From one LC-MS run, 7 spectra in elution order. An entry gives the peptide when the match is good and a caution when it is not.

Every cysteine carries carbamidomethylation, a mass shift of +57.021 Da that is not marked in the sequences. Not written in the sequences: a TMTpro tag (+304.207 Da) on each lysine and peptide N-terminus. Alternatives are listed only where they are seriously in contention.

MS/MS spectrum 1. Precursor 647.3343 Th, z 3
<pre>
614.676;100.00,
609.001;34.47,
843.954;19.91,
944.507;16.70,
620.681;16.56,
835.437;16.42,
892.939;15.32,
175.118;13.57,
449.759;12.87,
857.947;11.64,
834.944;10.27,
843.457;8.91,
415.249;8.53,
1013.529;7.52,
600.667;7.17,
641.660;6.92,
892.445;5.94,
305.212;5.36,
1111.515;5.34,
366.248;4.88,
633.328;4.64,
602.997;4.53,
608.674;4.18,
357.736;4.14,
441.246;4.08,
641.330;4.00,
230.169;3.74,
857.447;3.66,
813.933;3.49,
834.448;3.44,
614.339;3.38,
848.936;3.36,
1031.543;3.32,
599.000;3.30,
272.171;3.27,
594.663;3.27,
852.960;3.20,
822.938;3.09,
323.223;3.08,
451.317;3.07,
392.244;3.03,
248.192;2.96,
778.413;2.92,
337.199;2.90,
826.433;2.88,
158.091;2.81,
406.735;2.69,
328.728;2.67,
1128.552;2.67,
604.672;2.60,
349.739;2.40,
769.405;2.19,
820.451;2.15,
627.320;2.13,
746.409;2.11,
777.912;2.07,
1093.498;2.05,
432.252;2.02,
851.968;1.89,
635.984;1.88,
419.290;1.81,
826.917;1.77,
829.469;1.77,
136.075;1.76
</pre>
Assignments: {"175.12": "y1 +R", "432.25": "y4 +SGI", "633.33": "y6 +SN", "746.41": "y7 +L", "944.51": "y9 +PT", "1111.52": "y10 +S[Phospho]", "357.74": "b3++ +RPR", "415.25": "b4++ +D", "158.09": "y1-NH3", "1013.53": "y10-H3PO4", "1093.50": "y10-H2O", "1128.55": "y11-H3PO4", "406.74": "b4-NH3++", "449.76": "b5-H3PO4++", "777.91": "b12-H3PO4++", "834.45": "b13-H3PO4++", "614.68": "parent-H3PO4+++", "641.33": "parent-H2O+++", "641.66": "parent-NH3+++", "305.21": "tag ion", "778.41": "b12-H3PO4++ isotope"}
Candidate sequences: {"RPRDS[Phospho]PTLSNSGIR": "98%"}
Calculated mass: 1938.9961 Da; Intensity explained: 47%; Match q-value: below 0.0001; Observed mass: 1938.981 Da

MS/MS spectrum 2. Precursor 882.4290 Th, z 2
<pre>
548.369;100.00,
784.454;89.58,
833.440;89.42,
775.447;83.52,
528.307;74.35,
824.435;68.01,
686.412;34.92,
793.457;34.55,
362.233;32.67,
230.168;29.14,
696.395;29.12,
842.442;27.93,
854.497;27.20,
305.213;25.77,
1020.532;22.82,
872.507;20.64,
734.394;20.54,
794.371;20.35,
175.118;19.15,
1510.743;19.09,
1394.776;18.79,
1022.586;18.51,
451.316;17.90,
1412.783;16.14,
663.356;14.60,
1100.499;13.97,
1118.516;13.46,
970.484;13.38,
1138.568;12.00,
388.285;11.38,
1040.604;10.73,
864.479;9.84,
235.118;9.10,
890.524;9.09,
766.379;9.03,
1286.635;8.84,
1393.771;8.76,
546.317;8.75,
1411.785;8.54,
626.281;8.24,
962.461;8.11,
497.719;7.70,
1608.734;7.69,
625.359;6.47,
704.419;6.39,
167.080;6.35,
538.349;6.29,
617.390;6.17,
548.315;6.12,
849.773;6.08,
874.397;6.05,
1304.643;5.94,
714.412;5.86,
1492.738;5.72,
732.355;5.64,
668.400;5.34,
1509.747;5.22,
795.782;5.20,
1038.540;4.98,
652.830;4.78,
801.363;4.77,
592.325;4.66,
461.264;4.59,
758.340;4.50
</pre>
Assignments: {"451.32": "y1 +K", "548.37": "y2 +P", "970.48": "y6", "1138.57": "y8 +PA", "362.23": "b1 +G", "626.28": "b3 +PS[Phospho]", "794.37": "b5 +PA", "962.46": "b7 +PA", "617.39": "y3-H3PO4", "704.42": "y4-H3PO4", "872.51": "y6-H3PO4", "1040.60": "y8-H3PO4", "1304.64": "y10-H3PO4", "652.83": "y10-H3PO4++", "528.31": "b3-H3PO4", "625.36": "b4-H3PO4", "696.40": "b5-H3PO4", "864.48": "b7-H3PO4", "1118.52": "b9-H3PO4", "766.38": "a5", "833.44": "parent-H3PO4++", "305.21": "tag ion"}
Candidate sequences: {"GPS[Phospho]PAPASS[Phospho]PK": "95%"}
Calculated mass: 1762.8553 Da; Intensity explained: 42%; Observed mass: 1762.843 Da

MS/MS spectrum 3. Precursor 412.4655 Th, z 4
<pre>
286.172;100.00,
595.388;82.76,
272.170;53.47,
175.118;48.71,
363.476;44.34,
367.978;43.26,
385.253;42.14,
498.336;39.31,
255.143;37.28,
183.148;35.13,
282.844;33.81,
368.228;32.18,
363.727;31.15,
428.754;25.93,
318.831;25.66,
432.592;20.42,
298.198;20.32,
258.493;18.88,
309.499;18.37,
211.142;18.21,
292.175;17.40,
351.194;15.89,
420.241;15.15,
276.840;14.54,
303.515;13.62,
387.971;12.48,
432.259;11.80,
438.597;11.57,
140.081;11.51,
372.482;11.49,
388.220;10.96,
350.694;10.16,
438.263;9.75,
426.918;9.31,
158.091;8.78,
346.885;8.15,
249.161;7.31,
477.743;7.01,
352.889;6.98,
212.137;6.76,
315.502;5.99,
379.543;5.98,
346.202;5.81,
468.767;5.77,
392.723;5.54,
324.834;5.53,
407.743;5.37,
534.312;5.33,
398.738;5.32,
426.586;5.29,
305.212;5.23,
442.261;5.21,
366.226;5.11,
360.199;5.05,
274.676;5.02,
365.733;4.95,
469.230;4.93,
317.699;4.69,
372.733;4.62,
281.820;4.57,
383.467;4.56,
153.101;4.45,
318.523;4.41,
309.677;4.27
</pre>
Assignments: {"175.12": "y1 +R", "272.17": "y2 +P", "385.25": "y3 +L", "498.34": "y4 +L", "595.39": "y5 +P", "298.20": "y5++", "274.68": "b2++ +SR", "158.09": "y1-NH3", "255.14": "y2-NH3", "368.23": "y3-NH3", "477.74": "b5-H3PO4++", "387.97": "parent-H3PO4++++", "305.21": "tag ion", "388.22": "parent-H3PO4++++ isotope"}
Candidate sequences: {"SRS[Phospho]RT[Phospho]PLLPR": "35%", "S[Phospho]RSRT[Phospho]PLLPR": "35%", "S[Phospho]RS[Phospho]RTPLLPR": "25%"}
Same sequence; the site is what is uncertain.
Observed mass: 1645.833 Da

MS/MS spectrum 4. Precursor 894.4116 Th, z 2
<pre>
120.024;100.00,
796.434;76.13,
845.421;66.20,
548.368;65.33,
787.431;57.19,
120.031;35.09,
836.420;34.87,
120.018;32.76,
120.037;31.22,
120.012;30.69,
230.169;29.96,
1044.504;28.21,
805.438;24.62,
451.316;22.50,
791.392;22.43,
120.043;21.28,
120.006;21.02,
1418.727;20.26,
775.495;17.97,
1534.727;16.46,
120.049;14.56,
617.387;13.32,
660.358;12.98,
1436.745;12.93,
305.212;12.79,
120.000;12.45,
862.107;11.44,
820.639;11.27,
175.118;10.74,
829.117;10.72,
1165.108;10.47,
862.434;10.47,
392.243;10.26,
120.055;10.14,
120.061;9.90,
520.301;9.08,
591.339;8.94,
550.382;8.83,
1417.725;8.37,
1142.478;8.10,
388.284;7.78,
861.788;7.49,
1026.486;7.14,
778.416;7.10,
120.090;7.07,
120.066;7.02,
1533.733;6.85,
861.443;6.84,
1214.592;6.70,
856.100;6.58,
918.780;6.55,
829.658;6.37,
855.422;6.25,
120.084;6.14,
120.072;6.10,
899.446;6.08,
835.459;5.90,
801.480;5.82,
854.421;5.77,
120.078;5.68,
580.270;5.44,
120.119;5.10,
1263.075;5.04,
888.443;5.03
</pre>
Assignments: {"451.32": "y1 +K", "548.37": "y2 +P", "899.45": "y5 +PSS[Phospho]", "392.24": "b1 +S", "520.30": "b3 +GA", "591.34": "b4 +A", "617.39": "y3-H3PO4", "801.48": "y5-H3PO4", "660.36": "b5-H3PO4", "791.39": "b6-H3PO4", "888.44": "b7-H3PO4", "1142.48": "b9-H3PO4", "845.42": "parent-H3PO4++", "305.21": "tag ion"}
Candidate sequences: {"SGAAS[Phospho]MPSS[Phospho]PK": "95%"}
Calculated mass: 1786.8223 Da; Intensity explained: 24%; Observed mass: 1786.809 Da

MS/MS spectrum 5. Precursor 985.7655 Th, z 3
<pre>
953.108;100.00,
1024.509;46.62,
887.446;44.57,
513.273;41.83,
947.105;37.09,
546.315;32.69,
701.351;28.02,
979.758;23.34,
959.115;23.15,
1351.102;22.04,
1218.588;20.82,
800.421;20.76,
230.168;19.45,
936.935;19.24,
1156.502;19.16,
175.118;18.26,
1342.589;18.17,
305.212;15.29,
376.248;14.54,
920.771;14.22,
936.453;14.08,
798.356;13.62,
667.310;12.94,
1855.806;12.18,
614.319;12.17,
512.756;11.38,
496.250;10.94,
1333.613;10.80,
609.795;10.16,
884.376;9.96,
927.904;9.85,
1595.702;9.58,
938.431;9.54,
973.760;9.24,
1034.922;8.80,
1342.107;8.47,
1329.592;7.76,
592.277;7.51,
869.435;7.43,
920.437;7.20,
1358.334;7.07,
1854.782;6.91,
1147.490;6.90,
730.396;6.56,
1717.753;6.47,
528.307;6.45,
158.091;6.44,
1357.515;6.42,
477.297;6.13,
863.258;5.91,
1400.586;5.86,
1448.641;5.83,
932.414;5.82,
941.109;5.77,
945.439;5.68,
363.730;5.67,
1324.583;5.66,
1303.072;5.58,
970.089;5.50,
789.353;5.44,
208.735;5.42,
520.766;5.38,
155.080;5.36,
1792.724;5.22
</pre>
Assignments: {"175.12": "y1 +R", "513.27": "y5", "614.32": "y6 +T", "701.35": "y7 +S", "800.42": "y8 +V", "887.45": "y9 +S", "1024.51": "y10 +H", "512.76": "y10++", "1218.59": "y12 +GH", "609.80": "y12++", "1333.61": "y13 +D", "667.31": "y13++", "1448.64": "y14 +D", "1595.70": "y15 +F", "798.36": "y15++", "884.38": "y17++ +GD", "1854.78": "y18 +S", "1156.50": "y23++", "376.25": "b1 +A", "477.30": "b2 +T", "1034.92": "b17++", "158.09": "y1-NH3", "496.25": "y5-NH3", "869.44": "y9-H2O", "789.35": "y15-H2O++", "1147.49": "y23-H2O++", "546.32": "b3-H3PO4", "730.40": "b5-H3PO4", "1342.11": "b25-H3PO4++", "953.11": "parent-H3PO4+++", "979.76": "parent-H2O+++", "155.08": "int(PG)", "305.21": "tag ion"}
Candidate sequences: {"ATS[Phospho]PSSSVSGDFDDGHHSVSTPGPSR": "95%"}
Calculated mass: 2954.3004 Da; Intensity explained: 65%; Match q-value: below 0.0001; Observed mass: 2954.275 Da

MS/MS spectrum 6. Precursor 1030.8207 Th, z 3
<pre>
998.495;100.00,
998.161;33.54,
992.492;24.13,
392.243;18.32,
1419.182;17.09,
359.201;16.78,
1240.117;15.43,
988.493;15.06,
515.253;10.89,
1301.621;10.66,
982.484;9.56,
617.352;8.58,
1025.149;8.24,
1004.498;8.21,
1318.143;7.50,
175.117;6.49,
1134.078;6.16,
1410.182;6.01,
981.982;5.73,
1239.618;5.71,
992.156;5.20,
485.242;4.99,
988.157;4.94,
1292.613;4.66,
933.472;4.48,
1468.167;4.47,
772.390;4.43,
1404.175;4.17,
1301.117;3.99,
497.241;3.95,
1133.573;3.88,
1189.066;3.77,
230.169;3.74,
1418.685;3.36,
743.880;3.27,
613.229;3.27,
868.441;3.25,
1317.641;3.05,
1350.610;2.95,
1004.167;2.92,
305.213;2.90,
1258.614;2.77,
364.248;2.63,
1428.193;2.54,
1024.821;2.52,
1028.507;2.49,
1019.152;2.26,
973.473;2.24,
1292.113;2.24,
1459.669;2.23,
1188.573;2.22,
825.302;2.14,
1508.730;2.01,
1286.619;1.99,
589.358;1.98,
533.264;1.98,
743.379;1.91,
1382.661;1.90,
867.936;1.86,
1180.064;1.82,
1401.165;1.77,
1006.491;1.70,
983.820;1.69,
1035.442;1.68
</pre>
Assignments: {"175.12": "y1 +R", "359.20": "y3 +PS", "613.23": "y5 +SS[Phospho]", "825.30": "y7 +PD", "1035.44": "y9 +PL", "392.24": "b1 +S", "617.35": "b4 +PGA", "1258.61": "b11", "743.38": "b13++ +AR", "1028.51": "b19++", "1133.57": "b21++ +PL", "1239.62": "b23++ +PD", "515.25": "y5-H3PO4", "867.94": "y17-H3PO4++", "1188.57": "y24-H3PO4++", "1301.12": "y27-H3PO4++", "1317.64": "b25-H3PO4++", "364.25": "a1", "589.36": "a4", "998.16": "parent-H3PO4+++", "1024.82": "parent-H2O+++", "1025.15": "parent-NH3+++", "305.21": "tag ion", "743.88": "b13++ isotope", "868.44": "y17-H3PO4++ isotope", "998.50": "parent-H3PO4+++ isotope", "1134.08": "b21++ isotope", "1189.07": "y24-H3PO4++ isotope", "1240.12": "b23++ isotope", "1301.62": "y27-H3PO4++ isotope", "1318.14": "b25-H3PO4++ isotope"}
Candidate sequences: {"SPGAPSAGEAEARPSPSTTPLPDSS[Phospho]PSR": "80%", "SPGAPSAGEAEARPSPSTTPLPDS[Phospho]SPSR": "5%"}
Same sequence; the site is what is uncertain.
Observed mass: 3089.440 Da

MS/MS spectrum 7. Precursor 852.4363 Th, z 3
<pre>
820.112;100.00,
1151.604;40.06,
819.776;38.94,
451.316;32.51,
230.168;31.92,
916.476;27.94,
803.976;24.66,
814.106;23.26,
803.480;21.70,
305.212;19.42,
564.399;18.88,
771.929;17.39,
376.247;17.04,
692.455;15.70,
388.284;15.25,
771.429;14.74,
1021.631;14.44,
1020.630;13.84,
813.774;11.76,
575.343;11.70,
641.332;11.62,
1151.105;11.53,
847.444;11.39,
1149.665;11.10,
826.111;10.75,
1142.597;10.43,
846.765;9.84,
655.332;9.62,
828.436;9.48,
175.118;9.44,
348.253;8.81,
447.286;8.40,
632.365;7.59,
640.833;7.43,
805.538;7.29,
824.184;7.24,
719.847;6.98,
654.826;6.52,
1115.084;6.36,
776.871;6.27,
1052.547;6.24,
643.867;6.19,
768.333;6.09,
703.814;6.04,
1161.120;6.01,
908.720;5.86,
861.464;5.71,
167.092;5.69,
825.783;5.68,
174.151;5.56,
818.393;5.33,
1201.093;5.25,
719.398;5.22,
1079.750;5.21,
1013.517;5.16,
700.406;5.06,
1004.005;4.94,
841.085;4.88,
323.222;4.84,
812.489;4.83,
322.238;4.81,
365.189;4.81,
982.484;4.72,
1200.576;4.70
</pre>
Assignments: {"451.32": "y1 +K", "564.40": "y2 +L", "692.46": "y3 +Q", "805.54": "y4 +I", "1020.63": "y7 +GGT", "1149.67": "y8 +E", "643.87": "y9++ +H", "771.43": "y12++ +PTG", "376.25": "b1 +A", "447.29": "b2 +A", "575.34": "b3 +Q", "632.37": "b4 +G", "719.40": "b5 +S", "847.44": "b6 +Q", "703.81": "b11++", "768.33": "b12++ +E", "982.48": "y16-NH3++", "916.48": "b7-H3PO4", "1013.52": "b8-H3PO4", "654.83": "b11-H3PO4++", "1004.01": "b18-H3PO4++", "348.25": "a1", "819.78": "parent-H3PO4+++", "846.77": "parent-NH3+++", "305.21": "tag ion", "655.33": "b11-H3PO4++ isotope", "771.93": "y12++ isotope", "820.11": "parent-H3PO4+++ isotope", "1021.63": "y7 isotope"}
Candidate sequences: {"AAQGSQS[Phospho]PTGHEGGTIQLK": "98%"}
Calculated mass: 2554.3038 Da; Intensity explained: 56%; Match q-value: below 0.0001; Observed mass: 2554.287 Da

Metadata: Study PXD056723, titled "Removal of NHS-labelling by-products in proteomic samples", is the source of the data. Species in the dataset: Homo sapiens and Bos taurus. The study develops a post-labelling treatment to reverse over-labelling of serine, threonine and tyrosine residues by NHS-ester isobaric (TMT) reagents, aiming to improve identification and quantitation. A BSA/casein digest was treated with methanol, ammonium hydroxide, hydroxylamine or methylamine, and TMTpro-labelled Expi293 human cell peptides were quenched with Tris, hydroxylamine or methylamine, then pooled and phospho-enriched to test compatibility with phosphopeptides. Sample conditions: strain: Expi293; material: cell line tryptic peptides; treatment: pooled quench conditions; extract: phosphopeptide enriched (Zr IMAC); pooled channels: Tris, hydroxylamine, methylamine quench. Digestion protease: trypsin. MS instrument: Orbitrap Ascend | fragmentation: HCD.